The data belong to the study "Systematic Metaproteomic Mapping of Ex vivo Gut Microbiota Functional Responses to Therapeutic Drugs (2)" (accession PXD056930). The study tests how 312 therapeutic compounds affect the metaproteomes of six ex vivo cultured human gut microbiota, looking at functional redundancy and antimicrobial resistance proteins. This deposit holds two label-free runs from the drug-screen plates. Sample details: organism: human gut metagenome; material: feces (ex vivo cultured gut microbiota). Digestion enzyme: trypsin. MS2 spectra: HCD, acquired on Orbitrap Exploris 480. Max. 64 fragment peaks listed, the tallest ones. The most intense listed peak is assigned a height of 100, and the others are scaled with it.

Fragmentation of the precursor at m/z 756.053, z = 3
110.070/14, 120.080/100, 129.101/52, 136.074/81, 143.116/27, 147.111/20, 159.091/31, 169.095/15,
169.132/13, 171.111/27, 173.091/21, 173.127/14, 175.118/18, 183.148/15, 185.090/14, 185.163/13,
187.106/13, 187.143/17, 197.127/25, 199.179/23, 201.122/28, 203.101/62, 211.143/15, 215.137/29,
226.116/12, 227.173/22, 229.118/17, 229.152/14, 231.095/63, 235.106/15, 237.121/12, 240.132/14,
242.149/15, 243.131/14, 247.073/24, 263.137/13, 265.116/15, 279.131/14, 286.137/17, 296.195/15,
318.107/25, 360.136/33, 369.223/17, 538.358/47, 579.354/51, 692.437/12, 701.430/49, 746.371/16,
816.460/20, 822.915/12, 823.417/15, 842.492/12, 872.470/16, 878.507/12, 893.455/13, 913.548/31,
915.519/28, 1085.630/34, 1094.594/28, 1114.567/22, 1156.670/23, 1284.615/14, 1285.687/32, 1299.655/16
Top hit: TEEYVDMIEAGIVDPTKVTR (90%)
Mods: none
Theoretical neutral mass: 2265.1199 Da
Bonds covered: 10 of 19
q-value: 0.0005
Neutral mass: 2265.137 Da
Specificity: one end was not made by the enzyme
Residues the ladder does not order: T1-E2, V5-I8, G11-I12, P15-T19
Fragment ions: immonium Y 136.074, y1 175.118, a2 203.101, b2 231.095, int AGI 242.149, b3 360.136, y6 701.430, y7 816.460, y16^2+ 872.470, y8 915.519, y10 1085.630, y11 1156.670, y12 1285.687